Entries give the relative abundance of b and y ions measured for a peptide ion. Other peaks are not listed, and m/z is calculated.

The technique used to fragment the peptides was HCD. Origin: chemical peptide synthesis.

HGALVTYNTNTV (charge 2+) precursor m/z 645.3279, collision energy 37
110.071,669 = H immonium
118.086,150 = y1
195.088,539 = b2
219.134,480 = y2
266.125,669 = b3
290.166,40 = b6++
379.209,799 = b4
478.277,999 = b5
579.325,569 = b6
742.388,340 = b7
856.431,330 = b8
957.479,100 = b9
1071.522,90 = b10

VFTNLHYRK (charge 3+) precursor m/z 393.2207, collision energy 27
147.113,40 = y1
247.144,60 = b2
302.172,50 = y4++
303.214,40 = y2
358.714,60 = y5++
415.735,190 = y6++
466.259,929 = y7++
539.793,999 = y8++
603.336,340 = y4
716.420,130 = y5
830.463,150 = y6
931.511,20 = y7

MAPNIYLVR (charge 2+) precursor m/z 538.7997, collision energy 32
175.119,150 = y1
203.085,180 = b2
274.187,80 = y2
387.271,220 = y3
437.761,999 = y7++
473.279,50 = y8++
550.335,609 = y4
663.419,470 = y5
777.462,629 = y6
874.515,909 = y7
945.552,100 = y8

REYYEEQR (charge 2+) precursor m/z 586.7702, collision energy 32
175.119,519 = y1
286.151,180 = b2
303.178,999 = y2
432.220,180 = y3
449.214,90 = b3
612.278,140 = b4
724.326,120 = y5
741.320,450 = b5
870.363,869 = b6
887.389,280 = y6
998.421,300 = b7
1016.432,370 = y7

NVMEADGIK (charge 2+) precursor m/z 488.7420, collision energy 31
147.113,80 = y1
214.119,230 = b2
260.197,30 = y2
317.218,230 = y3
345.159,30 = b3
382.186,10 = y7++
432.245,70 = y4
503.282,180 = y5
632.325,270 = y6
763.365,999 = y7
862.434,30 = y8

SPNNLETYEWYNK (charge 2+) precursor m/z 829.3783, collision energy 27
147.113,133 = y1
185.092,200 = b2
261.156,433 = y2
299.135,67 = b3
413.178,316 = b4
424.219,400 = y3
526.262,433 = b5
610.298,450 = y4
655.305,183 = b6
737.336,33 = y11++
739.341,316 = y5
756.352,50 = b7
785.862,333 = y12++
902.404,300 = y6
919.416,50 = b8
1003.452,649 = y7
1048.458,117 = b9
1132.495,999 = y8
1234.537,67 = b10
1245.579,316 = y9
1359.622,250 = y10
1397.601,50 = b11
1473.664,216 = y11

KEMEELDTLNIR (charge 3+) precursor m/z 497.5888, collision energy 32
175.119,210 = y1
258.145,70 = b2
258.169,20 = y4++
288.203,150 = y2
308.692,30 = y5++
389.185,120 = b3
402.246,999 = y3
488.718,20 = b8++
515.330,619 = y4
518.228,200 = b4
616.378,659 = y5
647.271,649 = b5
731.405,639 = y6
760.355,150 = b6
844.489,50 = y7
875.382,190 = b7
976.429,60 = b8

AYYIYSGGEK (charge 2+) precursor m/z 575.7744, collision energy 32
147.113,50 = y1
235.108,450 = b2
276.155,30 = y2
333.177,60 = y3
390.198,160 = y4
398.171,230 = b3
458.724,20 = y8++
477.230,340 = y5
511.255,20 = b4
640.294,999 = y6
753.378,549 = y7
916.441,809 = y8
1079.504,30 = y9

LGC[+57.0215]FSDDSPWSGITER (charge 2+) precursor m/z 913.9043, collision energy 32
171.113,60 = b2
175.119,210 = y1
304.162,60 = y2
331.143,470 = b3
405.209,260 = y3
518.293,50 = y4
575.315,200 = y5
662.347,290 = y6
680.271,40 = b6
795.298,20 = b7
848.426,110 = y7
945.479,999 = y8
1032.511,629 = y9
1147.538,380 = y10
1262.565,310 = y11
1349.597,639 = y12
1496.665,310 = y13
1656.696,30 = y14

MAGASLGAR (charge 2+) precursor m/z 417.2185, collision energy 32
175.119,120 = y1
203.085,200 = b2
260.106,150 = b3
303.178,90 = y3
416.262,90 = y4
503.294,270 = y5
574.331,120 = y6
631.352,999 = y7
702.389,639 = y8

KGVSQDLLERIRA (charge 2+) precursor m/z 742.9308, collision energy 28
246.156,80 = y2
285.192,120 = b3
359.240,70 = y3
372.224,40 = b4
435.780,300 = y7++
493.293,50 = y8++
500.283,60 = b5
515.341,290 = y4
557.322,40 = y9++
600.838,100 = y10++
615.310,939 = b6
650.373,120 = y11++
678.883,380 = y12++
698.407,999 = b12++
728.394,90 = b7
757.468,60 = y6
841.478,70 = b8
870.552,709 = y7
970.520,210 = b9
985.579,70 = y8
1126.621,70 = b10
1239.706,40 = b11